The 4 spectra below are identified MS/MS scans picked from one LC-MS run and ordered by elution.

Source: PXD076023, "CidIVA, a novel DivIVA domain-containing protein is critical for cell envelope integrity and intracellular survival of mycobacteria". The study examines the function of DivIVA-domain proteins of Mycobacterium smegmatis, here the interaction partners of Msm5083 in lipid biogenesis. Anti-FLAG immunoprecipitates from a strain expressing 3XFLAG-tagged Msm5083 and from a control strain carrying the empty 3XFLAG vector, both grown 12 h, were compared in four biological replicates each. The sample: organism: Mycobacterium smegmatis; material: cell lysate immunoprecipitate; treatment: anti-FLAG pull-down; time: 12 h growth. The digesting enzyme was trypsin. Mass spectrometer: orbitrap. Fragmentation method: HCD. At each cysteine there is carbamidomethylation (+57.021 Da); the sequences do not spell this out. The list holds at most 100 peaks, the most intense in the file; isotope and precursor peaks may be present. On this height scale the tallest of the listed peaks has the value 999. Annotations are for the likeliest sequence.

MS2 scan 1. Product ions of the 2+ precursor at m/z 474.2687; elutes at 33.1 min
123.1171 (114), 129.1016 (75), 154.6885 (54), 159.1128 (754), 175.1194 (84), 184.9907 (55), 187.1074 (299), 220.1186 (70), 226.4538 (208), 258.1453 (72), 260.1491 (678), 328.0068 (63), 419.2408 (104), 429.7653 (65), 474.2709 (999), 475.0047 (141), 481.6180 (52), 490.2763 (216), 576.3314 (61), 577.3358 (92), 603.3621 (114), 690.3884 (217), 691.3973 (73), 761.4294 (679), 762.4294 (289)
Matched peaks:
- a2, 159.1128
- y1, 175.1194
- b2, 187.1074
- b3, 258.1453
- y3, 419.2408
- precursor²⁺, 474.2709
- y4, 490.2763
- y5, 603.3621
- y6, 690.3884
- y6+i, 691.3973
- y7, 761.4294
- y7+i, 762.4294
Candidate: SVASLAFPR [99%]
Chemical formula: C43H70N12O12

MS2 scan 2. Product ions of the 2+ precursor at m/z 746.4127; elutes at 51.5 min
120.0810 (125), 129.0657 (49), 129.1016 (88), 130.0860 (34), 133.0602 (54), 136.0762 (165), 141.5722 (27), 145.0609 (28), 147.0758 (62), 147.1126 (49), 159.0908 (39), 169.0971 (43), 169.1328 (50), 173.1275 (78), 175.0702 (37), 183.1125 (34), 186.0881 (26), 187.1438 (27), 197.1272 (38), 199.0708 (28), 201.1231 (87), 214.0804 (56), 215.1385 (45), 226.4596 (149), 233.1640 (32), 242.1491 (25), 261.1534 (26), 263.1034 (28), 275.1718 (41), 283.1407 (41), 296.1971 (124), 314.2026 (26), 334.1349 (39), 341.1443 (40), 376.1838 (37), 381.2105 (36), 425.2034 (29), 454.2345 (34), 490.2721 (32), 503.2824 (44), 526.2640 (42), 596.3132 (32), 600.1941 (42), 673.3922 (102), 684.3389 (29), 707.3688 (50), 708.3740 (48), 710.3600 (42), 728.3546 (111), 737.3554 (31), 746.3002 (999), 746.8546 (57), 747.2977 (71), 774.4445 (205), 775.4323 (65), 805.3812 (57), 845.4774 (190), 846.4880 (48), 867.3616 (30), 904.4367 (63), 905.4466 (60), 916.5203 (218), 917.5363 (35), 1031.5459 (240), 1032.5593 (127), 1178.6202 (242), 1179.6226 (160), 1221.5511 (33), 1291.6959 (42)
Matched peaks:
- Imm-F, 120.0810
- a2, 173.1275
- b2-H2O, 183.1125
- internal-LT-CO, 187.1438
- internal-LT-H2O, 197.1272
- b2, 201.1231
- internal-LT, 215.1385
- internal-FD, 263.1034
- b3-H2O, 296.1971
- b3, 314.2026
- internal-IFD, 376.1838
- y6, 673.3922
- y7, 774.4445
- y8, 845.4774
- y8+i, 846.4880
- y9, 916.5203
- y10, 1031.5459
- y11, 1178.6202
- y11+i, 1179.6226
- y12, 1291.6959
Candidate: LSIFDAATGLNLTR [99%]
Chemical formula: C66H110N18O21

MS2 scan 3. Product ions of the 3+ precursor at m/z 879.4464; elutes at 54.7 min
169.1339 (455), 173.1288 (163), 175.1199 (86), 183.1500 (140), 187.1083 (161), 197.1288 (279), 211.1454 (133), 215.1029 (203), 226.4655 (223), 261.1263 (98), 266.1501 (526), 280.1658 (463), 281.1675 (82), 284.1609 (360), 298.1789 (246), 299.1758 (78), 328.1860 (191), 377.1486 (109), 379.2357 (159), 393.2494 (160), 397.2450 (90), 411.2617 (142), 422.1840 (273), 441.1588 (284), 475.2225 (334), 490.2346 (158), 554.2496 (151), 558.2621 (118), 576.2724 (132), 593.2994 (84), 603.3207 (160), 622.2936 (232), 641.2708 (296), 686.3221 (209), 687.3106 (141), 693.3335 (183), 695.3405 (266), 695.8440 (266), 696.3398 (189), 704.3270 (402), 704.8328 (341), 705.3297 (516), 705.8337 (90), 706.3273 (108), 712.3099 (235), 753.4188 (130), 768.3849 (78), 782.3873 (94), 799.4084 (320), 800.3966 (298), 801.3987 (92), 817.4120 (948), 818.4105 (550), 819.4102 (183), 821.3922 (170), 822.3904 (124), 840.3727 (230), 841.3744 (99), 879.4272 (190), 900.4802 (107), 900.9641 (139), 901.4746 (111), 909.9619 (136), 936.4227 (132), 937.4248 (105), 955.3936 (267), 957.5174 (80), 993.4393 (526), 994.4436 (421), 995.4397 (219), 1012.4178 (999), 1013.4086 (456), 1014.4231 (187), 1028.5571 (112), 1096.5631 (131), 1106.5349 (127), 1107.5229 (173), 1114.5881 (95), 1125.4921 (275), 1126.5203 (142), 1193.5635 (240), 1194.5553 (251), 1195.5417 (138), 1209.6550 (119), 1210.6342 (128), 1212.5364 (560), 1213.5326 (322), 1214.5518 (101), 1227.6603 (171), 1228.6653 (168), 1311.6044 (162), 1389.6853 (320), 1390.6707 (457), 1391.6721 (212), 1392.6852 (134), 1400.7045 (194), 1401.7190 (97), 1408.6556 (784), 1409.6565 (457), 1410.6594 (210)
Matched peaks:
- y1, 175.1199
- y3, 422.1840
- y5, 622.2936
- y6, 693.3335
- y13²⁺, 695.3405
- y13²⁺+i, 695.8440
- y13²⁺+2i, 696.3398
- y7, 821.3922
- y7+i, 822.3904
- y17²⁺, 900.4802
- y8, 936.4227
- y8+i, 937.4248
- y9, 993.4393
- y9+i, 994.4436
- y9+2i, 995.4397
- y10, 1106.5349
- y11, 1193.5635
- y13, 1389.6853
Candidate: DFLMTQTPLSLPVSLGDQASISCR [90%]
Chemical formula: C113H186N30O38S2

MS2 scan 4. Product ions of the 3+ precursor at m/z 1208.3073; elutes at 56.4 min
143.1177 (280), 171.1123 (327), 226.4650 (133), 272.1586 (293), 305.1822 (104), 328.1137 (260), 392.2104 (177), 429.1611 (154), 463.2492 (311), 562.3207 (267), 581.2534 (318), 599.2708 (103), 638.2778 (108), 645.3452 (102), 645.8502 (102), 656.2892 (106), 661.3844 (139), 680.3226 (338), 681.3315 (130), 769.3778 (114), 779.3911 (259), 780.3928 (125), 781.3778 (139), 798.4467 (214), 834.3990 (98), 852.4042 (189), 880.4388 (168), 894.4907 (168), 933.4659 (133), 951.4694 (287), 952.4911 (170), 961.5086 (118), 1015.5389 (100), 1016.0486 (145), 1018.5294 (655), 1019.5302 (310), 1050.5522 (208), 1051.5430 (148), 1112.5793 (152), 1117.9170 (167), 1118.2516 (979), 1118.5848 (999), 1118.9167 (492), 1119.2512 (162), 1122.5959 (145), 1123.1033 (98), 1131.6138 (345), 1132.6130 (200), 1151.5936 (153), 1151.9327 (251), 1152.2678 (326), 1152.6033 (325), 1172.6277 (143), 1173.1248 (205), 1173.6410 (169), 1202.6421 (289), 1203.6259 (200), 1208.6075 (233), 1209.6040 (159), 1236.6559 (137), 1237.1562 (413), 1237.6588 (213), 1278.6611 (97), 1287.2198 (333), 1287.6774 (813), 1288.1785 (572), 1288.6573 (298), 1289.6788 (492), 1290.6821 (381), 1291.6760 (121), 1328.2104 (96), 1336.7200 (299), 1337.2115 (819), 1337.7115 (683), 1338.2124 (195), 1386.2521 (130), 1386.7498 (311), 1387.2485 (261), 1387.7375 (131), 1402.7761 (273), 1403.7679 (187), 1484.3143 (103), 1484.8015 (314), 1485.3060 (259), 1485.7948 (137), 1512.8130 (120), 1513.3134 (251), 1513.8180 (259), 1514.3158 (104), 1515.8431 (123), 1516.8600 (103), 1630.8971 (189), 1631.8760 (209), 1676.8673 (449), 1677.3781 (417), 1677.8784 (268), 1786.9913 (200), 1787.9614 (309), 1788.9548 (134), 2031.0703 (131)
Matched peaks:
- a2, 143.1177
- b2, 171.1123
- b3, 272.1586
- y3, 305.1822
- internal-PDD, 328.1137
- y4, 392.2104
- internal-TPDD, 429.1611
- y5, 463.2492
- y6, 562.3207
- b6-H2O, 581.2534
- b6, 599.2708
- b7-H2O, 638.2778
- y13²⁺, 645.3452
- y13²⁺+i, 645.8502
- b7, 656.2892
- y7, 661.3844
- y8, 798.4467
- b9-H2O, 834.3990
- b9, 852.4042
- b10-H2O, 933.4659
- b10, 951.4694
- y9, 961.5086
- y21²⁺, 1015.5389
- y21²⁺+i, 1016.0486
- y10, 1018.5294
- y10+i, 1019.5302
- b11, 1050.5522
- y36³⁺, 1117.9170
- y11, 1131.6138
- y11+i, 1132.6130
- b12, 1151.5936
- y25²⁺, 1172.6277
- y25²⁺+i, 1173.1248
- y12, 1202.6421
- y27²⁺, 1236.6559
- y28-NH3²⁺, 1278.6611
- y13, 1289.6788
- y13+i, 1290.6821
- y13+2i, 1291.6760
- y29-NH3²⁺, 1328.2104
- y29²⁺, 1336.7200
- y29²⁺+i, 1337.2115
- y29²⁺+2i, 1337.7115
- y29²⁺+3i, 1338.2124
- y30²⁺, 1386.2521
- y30²⁺+i, 1386.7498
- y30²⁺+2i, 1387.2485
- y14, 1402.7761
- y14+i, 1403.7679
- y32²⁺, 1484.3143
- y33²⁺, 1512.8130
- y33²⁺+i, 1513.3134
- y33²⁺+2i, 1513.8180
- y33²⁺+3i, 1514.3158
- y15, 1515.8431
- y16, 1630.8971
- y18, 1786.9913
Candidate: GITPDDGPVVVTGATGGVGSVGVDLLSALGYHVVASTGK [99%]
Chemical formula: C159H260N42O54